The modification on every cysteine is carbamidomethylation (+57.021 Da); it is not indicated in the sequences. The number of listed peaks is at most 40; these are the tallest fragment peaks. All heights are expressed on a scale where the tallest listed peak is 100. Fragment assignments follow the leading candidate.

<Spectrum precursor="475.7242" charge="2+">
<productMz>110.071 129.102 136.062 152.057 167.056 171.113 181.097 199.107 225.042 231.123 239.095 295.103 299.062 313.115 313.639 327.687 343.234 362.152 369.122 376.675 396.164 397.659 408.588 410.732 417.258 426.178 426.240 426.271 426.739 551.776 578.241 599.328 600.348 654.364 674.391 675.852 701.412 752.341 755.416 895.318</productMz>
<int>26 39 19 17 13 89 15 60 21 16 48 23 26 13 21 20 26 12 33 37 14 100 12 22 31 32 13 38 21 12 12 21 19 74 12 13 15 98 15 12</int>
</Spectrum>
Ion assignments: {"343.234": "y3", "752.341": "y6", "376.675": "y6²⁺", "199.107": "b2", "129.102": "y1-H2O", "426.271": "y4-H3PO4", "654.364": "y6-H3PO4", "327.687": "y6-H3PO4²⁺", "755.416": "y7-H3PO4", "181.097": "b2-H2O", "171.113": "a2", "426.739": "p-H3PO4²⁺"}
Peptide call: PTPMT(+79.97)PVK
Posterior probability: 99%
Not ruled out: none
Formula: C39H68N9O14PS; Calculated monoisotopic mass: 949.4344 Da; Share of listed intensity explained: 46%; Backbone bonds with an ion: 2 of 7; Order not fixed by the main ion series: P1-T2, P3-T5, P6-K8

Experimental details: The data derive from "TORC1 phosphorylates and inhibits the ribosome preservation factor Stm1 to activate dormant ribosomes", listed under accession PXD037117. Species listed for the study: Saccharomyces cerevisiae and Homo sapiens. Sample conditions: extract: phosphopeptides (Fe(III)-IMAC enrichment). For these measurements the instrument was Orbitrap Fusion Lumos.